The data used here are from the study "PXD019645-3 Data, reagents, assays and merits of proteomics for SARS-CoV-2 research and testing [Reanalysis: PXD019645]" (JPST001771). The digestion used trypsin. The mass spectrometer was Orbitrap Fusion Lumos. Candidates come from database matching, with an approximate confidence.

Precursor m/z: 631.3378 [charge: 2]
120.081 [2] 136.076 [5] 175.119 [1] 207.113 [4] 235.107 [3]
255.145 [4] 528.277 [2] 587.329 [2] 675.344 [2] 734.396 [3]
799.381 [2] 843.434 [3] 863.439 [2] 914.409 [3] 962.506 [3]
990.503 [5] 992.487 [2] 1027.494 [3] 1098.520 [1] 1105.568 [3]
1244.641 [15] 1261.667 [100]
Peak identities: [(120.081, "F immonium"), (175.119, "y1"), (255.145, "y2-NH3"), (528.277, "b4"), (587.329, "y5"), (675.344, "b5"), (734.396, "y6"), (843.434, "b7"), (863.439, "y7"), (962.506, "a8"), (990.503, "b8"), (992.487, "y8"), (1105.568, "y9"), (1261.667, "prec")]
ID: RLEEFPAFPR [99%]
Chemical formula: C59H88N16O15
Theoretical neutral mass: 1260.6615 Da
Intensity explained: 79%
Bond coverage: 8 of 9
Observed mass: 1260.661 Da
Order not fixed by the main ion series: P6-A7